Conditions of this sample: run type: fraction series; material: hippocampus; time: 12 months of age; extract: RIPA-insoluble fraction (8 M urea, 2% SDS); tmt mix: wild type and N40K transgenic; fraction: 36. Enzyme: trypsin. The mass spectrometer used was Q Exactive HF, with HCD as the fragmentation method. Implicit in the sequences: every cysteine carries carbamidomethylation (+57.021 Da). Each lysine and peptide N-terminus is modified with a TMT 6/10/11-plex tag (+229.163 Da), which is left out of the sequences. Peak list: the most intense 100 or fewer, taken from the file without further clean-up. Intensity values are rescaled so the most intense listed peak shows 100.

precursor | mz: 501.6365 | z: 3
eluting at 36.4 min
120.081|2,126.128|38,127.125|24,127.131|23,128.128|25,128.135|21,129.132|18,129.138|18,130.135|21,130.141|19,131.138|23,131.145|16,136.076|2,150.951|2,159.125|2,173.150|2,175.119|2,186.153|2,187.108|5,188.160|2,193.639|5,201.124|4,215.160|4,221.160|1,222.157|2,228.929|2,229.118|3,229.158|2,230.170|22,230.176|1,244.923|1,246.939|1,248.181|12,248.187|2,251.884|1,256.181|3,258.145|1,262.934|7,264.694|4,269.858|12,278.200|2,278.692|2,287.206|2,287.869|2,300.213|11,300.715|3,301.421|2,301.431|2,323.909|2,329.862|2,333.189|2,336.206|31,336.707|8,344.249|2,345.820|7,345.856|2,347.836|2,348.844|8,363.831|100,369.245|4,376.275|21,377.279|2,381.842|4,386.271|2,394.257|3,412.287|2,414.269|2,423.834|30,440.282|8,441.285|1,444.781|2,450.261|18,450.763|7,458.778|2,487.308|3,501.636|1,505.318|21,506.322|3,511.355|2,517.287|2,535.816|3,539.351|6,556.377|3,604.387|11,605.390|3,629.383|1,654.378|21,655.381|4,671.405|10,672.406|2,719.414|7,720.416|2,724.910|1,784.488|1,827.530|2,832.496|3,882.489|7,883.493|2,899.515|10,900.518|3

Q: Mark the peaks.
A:
ion	m/z
reporter	126.128
reporter	127.125
reporter	127.131
reporter	128.128
reporter	128.135
reporter	129.132
reporter	129.138
reporter	130.135
reporter	130.141
reporter	131.138
reporter	131.145
b1++	193.639
b2++	229.158
whole tag	230.170
b3++	278.692
b4++	336.206
b4++ isotope	336.707
y1+	376.275
y1+ isotope	377.279
b1+	386.271
b2-NH3+	440.282
b2-NH3+ isotope	441.285
b6++	450.261
b6++ isotope	450.763
y2-H2O+	487.308
p+++	501.636
y2+	505.318
y2+ isotope	506.322
b3-NH3+	539.351
b3+	556.377
y3+	604.387
y3+ isotope	605.390
b4-NH3+	654.378
b4-NH3+ isotope	655.381
b4+	671.405
b4+ isotope	672.406
y4+	719.414
y4+ isotope	720.416
b5+	784.488
y5+	832.496
b6-NH3+	882.489
b6-NH3+ isotope	883.493
b6+	899.515
b6+ isotope	900.518

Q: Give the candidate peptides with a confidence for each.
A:
1) RAVDIDVEK (near certain, 99%)